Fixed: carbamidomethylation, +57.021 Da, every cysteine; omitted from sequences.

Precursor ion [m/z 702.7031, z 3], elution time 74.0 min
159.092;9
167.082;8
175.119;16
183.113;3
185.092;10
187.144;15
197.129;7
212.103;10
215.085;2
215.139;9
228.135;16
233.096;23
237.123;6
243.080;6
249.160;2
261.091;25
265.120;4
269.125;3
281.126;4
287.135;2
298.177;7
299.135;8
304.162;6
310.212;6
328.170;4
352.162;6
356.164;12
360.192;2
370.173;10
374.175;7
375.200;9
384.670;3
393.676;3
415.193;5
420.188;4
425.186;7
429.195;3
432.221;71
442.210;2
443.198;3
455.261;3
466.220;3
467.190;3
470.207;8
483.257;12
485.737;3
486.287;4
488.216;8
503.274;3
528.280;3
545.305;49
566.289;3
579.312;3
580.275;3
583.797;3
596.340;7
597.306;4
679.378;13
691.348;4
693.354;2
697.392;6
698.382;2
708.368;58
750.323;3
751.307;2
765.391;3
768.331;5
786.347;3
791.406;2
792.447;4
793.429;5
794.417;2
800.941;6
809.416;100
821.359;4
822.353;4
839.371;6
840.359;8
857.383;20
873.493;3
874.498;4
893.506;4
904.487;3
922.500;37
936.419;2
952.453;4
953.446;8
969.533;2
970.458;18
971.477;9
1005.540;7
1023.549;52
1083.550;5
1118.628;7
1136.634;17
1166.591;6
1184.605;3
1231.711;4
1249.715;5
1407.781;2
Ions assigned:
* 175.119 = y1
* 187.144 = int. LT-CO
* 197.129 = int. LT-H2O
* 212.103 = int. NP
* 215.139 = int. LT
* 228.135 = int. LN
* 233.096 = a2
* 237.123 = int. TY-CO
* 243.080 = b2-H2O
* 261.091 = b2
* 265.120 = int. TY
* 281.126 = int. PNS-H2O
* 287.135 = y2-NH3
* 299.135 = int. PNS
* 304.162 = y2
* 356.164 = b3-H2O
* 370.173 = int. PNSA
* 374.175 = b3
* 375.200 = y3
* 415.193 = y4-NH3
* 432.221 = y4
* 470.207 = b4-H2O
* 483.257 = int. PNSAL
* 488.216 = b4
* 503.274 = y9-H2O++
* 528.280 = y5-NH3
* 545.305 = y5
* 596.340 = int. PNSALL
* 691.348 = y6-NH3
* 708.368 = y6
* 768.331 = b7-H2O
* 786.347 = b7
* 791.406 = y7-H2O
* 800.941 = y15-H2O++
* 809.416 = y7
* 839.371 = b8-H2O
* 840.359 = b8-NH3
* 857.383 = b8
* 904.487 = y8-H2O
* 922.500 = y8
* 952.453 = b9-H2O
* 953.446 = b9-NH3
* 970.458 = b9
* 971.477 = b9 M+1
* 1005.540 = y9-H2O
* 1023.549 = y9
* 1083.550 = b10
* 1118.628 = y10-H2O
* 1136.634 = y10
* 1166.591 = b11-H2O
* 1184.605 = b11
* 1231.711 = y11-H2O
* 1249.715 = y11
* 1407.781 = y13
Candidates, best first:
1. EMLNPNSALLTLTYLGAER | 99%
Modifications: none
Molecular formula: C92H152N24O30S
Calculated mass: 2105.0827 Da
Error: +2.3 ppm
Cleavages seen: 16 of 18
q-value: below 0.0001
Taxon: Photorhabdus laumondii

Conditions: The analysed material came from Photorhabdus laumondii. Enzymatic digestion was performed using trypsin. Spectra were acquired on Q Exactive.